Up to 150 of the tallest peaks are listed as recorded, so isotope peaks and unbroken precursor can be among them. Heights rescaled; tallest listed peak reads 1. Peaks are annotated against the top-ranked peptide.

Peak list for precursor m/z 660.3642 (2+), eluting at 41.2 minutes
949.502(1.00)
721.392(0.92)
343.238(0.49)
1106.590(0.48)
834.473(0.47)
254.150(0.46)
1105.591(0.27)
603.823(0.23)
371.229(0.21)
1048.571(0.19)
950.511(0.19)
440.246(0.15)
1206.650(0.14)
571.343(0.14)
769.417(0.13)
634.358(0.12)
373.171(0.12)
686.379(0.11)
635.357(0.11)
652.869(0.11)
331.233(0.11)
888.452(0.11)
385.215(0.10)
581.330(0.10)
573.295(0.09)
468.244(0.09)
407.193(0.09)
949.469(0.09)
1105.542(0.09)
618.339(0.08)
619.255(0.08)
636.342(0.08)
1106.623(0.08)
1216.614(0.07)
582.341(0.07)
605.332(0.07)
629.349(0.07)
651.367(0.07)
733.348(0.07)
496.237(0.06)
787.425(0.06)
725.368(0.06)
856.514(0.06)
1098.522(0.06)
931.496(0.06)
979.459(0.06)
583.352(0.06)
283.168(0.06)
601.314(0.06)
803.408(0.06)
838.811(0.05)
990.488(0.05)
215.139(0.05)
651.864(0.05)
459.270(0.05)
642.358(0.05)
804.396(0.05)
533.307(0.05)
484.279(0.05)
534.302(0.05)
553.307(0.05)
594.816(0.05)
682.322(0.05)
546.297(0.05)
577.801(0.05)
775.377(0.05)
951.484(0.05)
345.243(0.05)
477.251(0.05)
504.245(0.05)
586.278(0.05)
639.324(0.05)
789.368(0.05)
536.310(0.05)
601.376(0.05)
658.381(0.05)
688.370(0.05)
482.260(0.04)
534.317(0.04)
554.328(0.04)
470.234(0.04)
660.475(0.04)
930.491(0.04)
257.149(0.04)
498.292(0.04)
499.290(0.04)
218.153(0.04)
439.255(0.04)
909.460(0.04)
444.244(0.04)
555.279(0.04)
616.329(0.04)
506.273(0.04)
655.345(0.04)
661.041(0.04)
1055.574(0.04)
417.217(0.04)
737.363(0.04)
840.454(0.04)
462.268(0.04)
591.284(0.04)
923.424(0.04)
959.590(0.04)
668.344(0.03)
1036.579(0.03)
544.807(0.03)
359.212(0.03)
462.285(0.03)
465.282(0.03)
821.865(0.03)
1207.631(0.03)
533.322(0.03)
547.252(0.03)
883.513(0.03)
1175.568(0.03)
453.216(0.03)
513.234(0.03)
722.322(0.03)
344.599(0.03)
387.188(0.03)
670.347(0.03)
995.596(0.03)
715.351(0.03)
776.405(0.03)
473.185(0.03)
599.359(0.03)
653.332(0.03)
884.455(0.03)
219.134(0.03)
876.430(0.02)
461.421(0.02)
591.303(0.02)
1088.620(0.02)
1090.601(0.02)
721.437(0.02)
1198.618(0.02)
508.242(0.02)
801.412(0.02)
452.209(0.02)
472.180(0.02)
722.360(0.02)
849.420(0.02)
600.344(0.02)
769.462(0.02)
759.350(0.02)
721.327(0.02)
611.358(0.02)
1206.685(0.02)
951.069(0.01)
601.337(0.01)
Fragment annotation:
215.139  b2
218.153  y2
254.150  b3-H2O
331.233  y3
371.229  b4
373.171  TGVD internal
417.217  TAML internal
462.268  y4
468.244  b5-H2O
533.307  y5
553.307  y11++
581.330  b6-H2O
594.816  y12-H2O++
603.823  y12++
634.358  y6
651.367  precursor-H2O++
651.864  precursor-H2O++ M+1
658.381  a7
686.379  b7
721.392  y7
769.417  b8-H2O
787.425  b8
834.473  y8
840.454  b9-H2O
931.496  y9-H2O
949.502  y9
950.511  y9 M+1
1048.571  y10
1105.591  y11
1206.650  y12
Shortlist: {"LTGVDLSTAMLAK": "very high"}
Formula: C57H102N14O19S | Error: -2.1 ppm | Bonds covered: 11 of 12 | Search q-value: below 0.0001 | From protein: SAM-dependent methyltransferase (CCNA_02530, A0A0H3CA07) | Location: 265-277 | Organism: Caulobacter vibrioides | Neutral mass: 1318.714 Da | Stretches of unproven order: A12-K13

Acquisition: The sample comes from Caulobacter vibrioides NA1000. Recorded for this sample: strain: NA1000; medium: PYE. Proteolysis: trypsin. Analysis was carried out on timsTOF Pro.